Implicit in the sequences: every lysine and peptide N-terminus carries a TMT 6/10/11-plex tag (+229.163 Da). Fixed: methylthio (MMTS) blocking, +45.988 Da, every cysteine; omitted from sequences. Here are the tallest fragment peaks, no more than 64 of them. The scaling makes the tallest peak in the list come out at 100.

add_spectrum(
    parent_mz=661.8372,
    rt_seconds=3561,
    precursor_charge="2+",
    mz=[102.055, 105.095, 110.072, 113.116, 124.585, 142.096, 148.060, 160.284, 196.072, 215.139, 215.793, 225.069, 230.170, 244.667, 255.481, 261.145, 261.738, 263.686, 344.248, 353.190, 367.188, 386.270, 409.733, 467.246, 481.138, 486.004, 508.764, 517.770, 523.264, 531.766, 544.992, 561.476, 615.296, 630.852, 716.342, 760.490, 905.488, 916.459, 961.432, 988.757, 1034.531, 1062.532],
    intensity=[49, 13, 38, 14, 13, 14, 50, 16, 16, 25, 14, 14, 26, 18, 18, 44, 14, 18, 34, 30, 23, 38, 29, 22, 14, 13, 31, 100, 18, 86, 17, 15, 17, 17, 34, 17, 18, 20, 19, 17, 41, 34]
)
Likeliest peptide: RPCTLSELE
Reliability: 0.95
Modifications: only the fixed ones
Elemental formula: C52[13C]4H96N13[15N]O18S2
Share of listed intensity explained: 43%
Bonds covered: 5 of 8
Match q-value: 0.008
Protein match: Prolyl 4-hydroxylase subunit alpha-1 (P4HA1, G1SXT7)
Position in protein: 526-534
Neutral mass: 1321.660 Da
Order not fixed by the main ion series: P2-T4, L5-S6
Matched peaks:
mz,ion
148.060,y(1)
261.145,y(2)
386.270,b(1)
367.188,b(4)(2+)
467.246,b(6)(2+)
1062.532,b(7)
531.766,b(7)(2+)
615.296,b(3)-NH3
716.342,b(4)-NH3
916.459,b(6)-NH3
1034.531,a(7)
102.055,immonium E
230.170,whole tag

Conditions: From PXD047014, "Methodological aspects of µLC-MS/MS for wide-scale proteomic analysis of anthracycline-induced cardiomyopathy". organism=Oryctolagus cuniculus. Recorded for this sample: strain: New Zealand White; material: left ventricular myocardium; tmt channels: daunorubicin-treated and saline control, 3 animals each. The digestion used trypsin. Acquired on Q Exactive with HCD.